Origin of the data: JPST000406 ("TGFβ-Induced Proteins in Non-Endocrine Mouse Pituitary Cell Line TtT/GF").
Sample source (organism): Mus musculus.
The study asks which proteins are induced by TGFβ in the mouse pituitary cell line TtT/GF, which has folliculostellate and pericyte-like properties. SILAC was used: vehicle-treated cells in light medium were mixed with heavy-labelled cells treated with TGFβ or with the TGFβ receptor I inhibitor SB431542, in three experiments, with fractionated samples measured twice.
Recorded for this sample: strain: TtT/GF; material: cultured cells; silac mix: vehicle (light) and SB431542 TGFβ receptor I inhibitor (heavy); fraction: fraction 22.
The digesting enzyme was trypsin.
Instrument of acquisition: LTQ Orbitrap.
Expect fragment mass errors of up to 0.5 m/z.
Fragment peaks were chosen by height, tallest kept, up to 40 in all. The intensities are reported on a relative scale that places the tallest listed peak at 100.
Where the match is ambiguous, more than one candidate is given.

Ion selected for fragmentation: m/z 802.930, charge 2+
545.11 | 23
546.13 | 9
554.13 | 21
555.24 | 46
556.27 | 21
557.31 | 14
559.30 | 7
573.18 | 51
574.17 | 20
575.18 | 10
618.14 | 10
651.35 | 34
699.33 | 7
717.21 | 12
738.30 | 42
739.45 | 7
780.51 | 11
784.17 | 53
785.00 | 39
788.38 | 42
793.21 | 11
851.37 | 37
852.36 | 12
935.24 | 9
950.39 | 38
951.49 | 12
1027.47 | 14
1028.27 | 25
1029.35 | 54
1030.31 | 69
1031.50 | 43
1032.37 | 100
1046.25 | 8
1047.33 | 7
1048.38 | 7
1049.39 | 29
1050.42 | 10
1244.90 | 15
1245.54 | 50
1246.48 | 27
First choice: unknown
Neutral mass: 1603.845 Da